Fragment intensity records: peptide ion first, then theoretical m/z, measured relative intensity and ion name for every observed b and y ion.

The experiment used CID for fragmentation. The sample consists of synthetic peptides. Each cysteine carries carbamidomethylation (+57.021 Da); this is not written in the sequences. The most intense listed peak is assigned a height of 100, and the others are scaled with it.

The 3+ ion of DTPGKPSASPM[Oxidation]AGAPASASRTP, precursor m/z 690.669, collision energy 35
[217.082,2] (b2)
[217.118,2] (y2)
[250.129,1] (b5²⁺)
[266.148,1] (y5²⁺)
[314.135,1] (b3)
[342.172,1] (b7²⁺)
[345.182,1] (y7²⁺)
[371.156,1] (b4)
[373.219,4] (y3)
[393.709,43] (y8²⁺)
[421.206,1] (b9²⁺)
[429.227,3] (y9²⁺)
[457.738,1] (y10²⁺)
[460.251,15] (y4)
[469.733,1] (b10²⁺)
[493.257,2] (y11²⁺)
[499.251,4] (b5)
[531.289,10] (y5)
[543.250,2] (b11²⁺)
[566.774,1] (y12²⁺)
[578.769,3] (b12²⁺)
[596.304,3] (b6)
[607.280,9] (b13²⁺)
[615.301,26] (y13²⁺)
[642.798,61] (b14²⁺)
[683.336,1] (b7)
[691.324,1] (b15²⁺)
[694.335,1] (y15²⁺)
[726.843,10] (b16²⁺)
[754.373,2] (b8)
[770.359,8] (b17²⁺)
[786.378,100] (y17²⁺)
[786.410,100] (y8)
[805.878,12] (b18²⁺)
[841.405,12] (b9)
[849.394,7] (b19²⁺)
[850.425,4] (y18²⁺)
[857.448,5] (y9)
[878.936,3] (y19²⁺)
[914.469,9] (y10)
[927.444,42] (b20²⁺)
[927.462,42] (y20²⁺)
[938.458,1] (b10)
[977.968,57] (b21²⁺)
[977.986,57] (y21²⁺)
[985.506,3] (y11)
[1085.493,1] (b11)
[1132.542,1] (y12)
[1156.530,1] (b12)
[1213.552,1] (b13)
[1229.594,1] (y13)
[1284.589,13] (b14)
[1316.626,1] (y14)
[1452.679,1] (b16)

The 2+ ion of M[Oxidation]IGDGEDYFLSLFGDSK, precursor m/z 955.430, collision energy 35
[318.148,2] (b3)
[349.172,3] (y3)
[406.193,26] (y4)
[433.175,14] (b4)
[490.197,3] (b5)
[553.262,56] (y5)
[619.239,8] (b6)
[646.314,4] (y11²⁺)
[666.346,33] (y6)
[734.266,17] (b7)
[739.346,3] (y13²⁺)
[753.378,100] (y7)
[825.370,19] (y15²⁺)
[866.462,52] (y8)
[881.912,9] (y16²⁺)
[897.329,25] (b8)
[1013.530,55] (y9)
[1044.398,21] (b9)
[1157.482,32] (b10)
[1176.594,34] (y10)
[1244.514,13] (b11)
[1291.620,33] (y11)
[1357.598,20] (b12)
[1420.663,5] (y12)
[1477.685,27] (y13)
[1504.667,15] (b13)
[1561.688,4] (b14)
[1592.712,10] (y14)
[1649.733,35] (y15)
[1676.715,11] (b15)
[1762.817,1] (y16)
[1763.747,2] (b16)

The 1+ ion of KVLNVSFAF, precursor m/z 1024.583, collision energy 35
[341.255,2] (b3)
[384.192,1] (y3)
[455.298,3] (b4)
[471.224,2] (y4)
[554.366,24] (b5)
[570.292,1] (y5)
[641.398,13] (b6)
[684.335,3] (y6)
[788.466,56] (b7)
[797.419,6] (y7)
[859.504,100] (b8)
[896.488,1] (y8)

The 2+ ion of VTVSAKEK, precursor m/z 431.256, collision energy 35
[147.113,9] (y1)
[201.123,30] (b2)
[238.147,1] (y4²⁺)
[276.155,7] (y2)
[281.663,2] (y5²⁺)
[300.192,2] (b3)
[331.198,29] (y6²⁺)
[358.203,9] (b7²⁺)
[381.721,36] (y7²⁺)
[387.224,9] (b4)
[404.250,11] (y3)
[458.261,4] (b5)
[475.287,10] (y4)
[562.320,52] (y5)
[586.356,5] (b6)
[661.388,100] (y6)
[715.398,14] (b7)
[762.436,15] (y7)

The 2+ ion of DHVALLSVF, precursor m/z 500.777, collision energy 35
[166.086,62] (y1)
[253.093,1] (b2)
[265.155,17] (y2)
[325.187,3] (b6²⁺)
[352.162,22] (b3)
[352.187,22] (y3)
[368.703,3] (b7²⁺)
[418.237,64] (b8²⁺)
[423.199,14] (b4)
[443.263,4] (y8²⁺)
[465.271,14] (y4)
[536.283,9] (b5)
[578.355,1] (y5)
[649.367,48] (b6)
[649.392,48] (y6)
[736.399,24] (b7)
[748.460,1] (y7)
[835.467,100] (b8)

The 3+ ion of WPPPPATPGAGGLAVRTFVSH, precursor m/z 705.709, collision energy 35
[243.109,1] (y2)
[245.126,1] (y4²⁺)
[284.139,3] (b2)
[342.177,1] (y3)
[373.701,1] (y6²⁺)
[381.192,1] (b3)
[423.235,1] (y7²⁺)
[458.754,1] (y8²⁺)
[478.245,1] (b4)
[489.246,1] (y4)
[515.296,1] (y9²⁺)
[543.806,1] (y10²⁺)
[572.317,1] (y11²⁺)
[575.298,1] (b5)
[590.293,1] (y5)
[607.836,1] (y12²⁺)
[646.335,1] (b6)
[684.873,3] (y14²⁺)
[735.397,1] (y15²⁺)
[746.394,2] (y6)
[747.382,1] (b7)
[763.417,1] (b16²⁺)
[770.915,1] (y16²⁺)
[813.941,1] (b17²⁺)
[819.442,5] (y17²⁺)
[844.435,1] (b8)
[845.463,2] (y7)
[867.968,9] (y18²⁺)
[887.475,1] (b18²⁺)
[901.457,1] (b9)
[916.494,100] (y19²⁺)
[916.500,100] (y8)
[937.010,3] (b19²⁺)
[965.021,2] (y20²⁺)
[972.494,1] (b10)
[980.526,3] (b20²⁺)
[1029.515,1] (b11)
[1029.584,1] (y9)
[1086.537,1] (b12)
[1086.605,1] (y10)
[1143.627,1] (y11)
[1199.621,1] (b13)
[1214.664,1] (y12)
[1270.658,1] (b14)
[1271.686,1] (y13)
[1368.738,1] (y14)
[1369.726,1] (b15)
[1469.786,1] (y15)
[1540.823,1] (y16)
[1637.876,1] (y17)

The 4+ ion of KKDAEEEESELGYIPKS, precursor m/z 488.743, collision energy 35
[148.425,1] (b4³⁺)
[166.102,1] (y3²⁺)
[222.644,2] (y4²⁺)
[234.145,1] (y2)
[234.454,1] (b6³⁺)
[257.197,1] (b2)
[277.468,2] (b7³⁺)
[304.176,12] (y5²⁺)
[320.482,1] (b8³⁺)
[331.198,40] (y3)
[332.687,20] (y6²⁺)
[372.224,1] (b3)
[389.229,16] (y7²⁺)
[392.507,2] (b10³⁺)
[430.202,21] (b11³⁺)
[443.261,3] (b4)
[444.282,25] (y4)
[449.209,42] (b12³⁺)
[453.750,5] (y8²⁺)
[480.219,43] (b8²⁺)
[497.266,2] (y9²⁺)
[503.563,12] (b13³⁺)
[523.735,5] (b9²⁺)
[541.258,27] (b14³⁺)
[572.304,2] (b5)
[573.609,5] (b15³⁺)
[588.257,100] (b10²⁺)
[607.345,20] (y5)
[608.623,19] (y16³⁺)
[616.307,21] (b16³⁺)
[626.309,3] (y11²⁺)
[644.799,50] (b11²⁺)
[664.366,33] (y6)
[673.310,58] (b12²⁺)
[701.346,1] (b6)
[754.841,72] (b13²⁺)
[755.351,72] (y13²⁺)
[777.451,3] (y7)
[790.870,2] (y14²⁺)
[811.383,8] (b14²⁺)
[830.389,1] (b7)
[848.383,1] (y15²⁺)
[859.910,1] (b15²⁺)
[906.493,1] (y8)
[959.432,1] (b8)
[1046.464,1] (b9)
[1122.568,1] (y10)

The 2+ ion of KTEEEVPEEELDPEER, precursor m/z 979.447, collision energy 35
[304.162,11] (y2)
[359.193,1] (b3)
[433.204,1] (y3)
[488.235,3] (b4)
[530.257,86] (y4)
[536.246,1] (b9²⁺)
[573.251,1] (y9²⁺)
[617.278,6] (b5)
[621.778,1] (y10²⁺)
[645.284,5] (y5)
[657.309,1] (b11²⁺)
[671.312,1] (y11²⁺)
[714.822,1] (b12²⁺)
[716.346,41] (b6)
[758.368,4] (y6)
[763.349,1] (b13²⁺)
[800.355,1] (y13²⁺)
[813.399,2] (b7)
[864.876,1] (y14²⁺)
[887.411,9] (y7)
[892.391,1] (b15²⁺)
[915.400,10] (y15²⁺)
[942.441,4] (b8)
[1016.453,5] (y8)
[1071.484,4] (b9)
[1145.496,2] (y9)
[1200.527,3] (b10)
[1242.548,100] (y10)
[1313.611,5] (b11)
[1341.617,11] (y11)
[1428.638,69] (b12)
[1470.659,5] (y12)
[1525.690,1] (b13)
[1599.702,3] (y13)
[1654.733,3] (b14)
[1728.745,2] (y14)
[1783.776,2] (b15)
[1829.792,1] (y15)

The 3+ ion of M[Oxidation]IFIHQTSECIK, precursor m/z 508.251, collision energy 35
[147.113,1] (y1)
[210.617,1] (y3²⁺)
[260.197,1] (y2)
[261.127,7] (b2)
[275.139,1] (y4²⁺)
[318.655,1] (y5²⁺)
[329.673,1] (b5²⁺)
[369.179,1] (y6²⁺)
[393.702,5] (b6²⁺)
[408.195,6] (b3)
[420.228,1] (y3)
[433.208,5] (y7²⁺)
[444.226,5] (b7²⁺)
[487.742,18] (b8²⁺)
[521.279,1] (b4)
[549.270,8] (y4)
[558.279,21] (y9²⁺)
[631.814,100] (y10²⁺)
[632.278,100] (b10²⁺)
[636.302,6] (y5)
[658.338,5] (b5)
[688.356,11] (y11²⁺)
[688.820,11] (b11²⁺)
[737.350,7] (y6)
[786.397,1] (b6)
[865.408,2] (y7)
[887.444,1] (b7)
[1002.467,1] (y8)
[1103.519,1] (b9)
[1115.551,1] (y9)

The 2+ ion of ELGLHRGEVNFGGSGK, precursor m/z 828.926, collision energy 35
[243.134,1] (b2)
[291.166,5] (y3)
[300.155,1] (b3)
[348.188,5] (y4)
[383.198,3] (y8²⁺)
[405.209,11] (y5)
[413.239,1] (b4)
[476.230,1] (y10²⁺)
[496.270,1] (b9²⁺)
[550.298,4] (b5)
[552.278,19] (y6)
[553.291,6] (b10²⁺)
[554.281,3] (y11²⁺)
[622.810,17] (y12²⁺)
[626.825,12] (b11²⁺)
[655.336,5] (b12²⁺)
[666.321,23] (y7)
[679.352,7] (y13²⁺)
[683.847,8] (b13²⁺)
[706.399,13] (b6)
[707.863,29] (y14²⁺)
[727.363,9] (b14²⁺)
[755.873,29] (b15²⁺)
[763.421,5] (b7)
[764.405,100] (y15²⁺)
[765.389,36] (y8)
[892.464,18] (b8)
[894.432,6] (y9)
[951.453,13] (y10)
[991.532,19] (b9)
[1105.575,21] (b10)
[1107.554,12] (y11)
[1244.613,11] (y12)
[1252.643,15] (b11)
[1309.665,9] (b12)
[1357.697,1] (y13)
[1366.686,6] (b13)
[1414.719,2] (y14)
[1453.718,3] (b14)
[1510.740,6] (b15)
[1527.803,1] (y15)

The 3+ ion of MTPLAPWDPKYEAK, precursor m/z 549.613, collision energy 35
[218.150,2] (y2)
[233.095,10] (b2)
[255.632,1] (y4²⁺)
[319.679,1] (y5²⁺)
[330.148,1] (b3)
[347.193,1] (y3)
[368.205,12] (y6²⁺)
[443.232,1] (b4)
[510.256,1] (y4)
[514.269,2] (b5)
[567.285,5] (y9²⁺)
[569.292,1] (b10²⁺)
[602.803,4] (y10²⁺)
[611.322,1] (b6)
[638.351,1] (y5)
[650.823,1] (b11²⁺)
[659.346,3] (y11²⁺)
[707.872,100] (y12²⁺)
[715.345,3] (b12²⁺)
[735.404,1] (y6)
[750.863,1] (b13²⁺)
[758.396,6] (y13²⁺)
[797.401,1] (b7)
[850.430,1] (y7)
[912.428,1] (b8)
[1009.481,1] (b9)
[1036.510,1] (y8)
[1133.563,1] (y9)
[1204.600,1] (y10)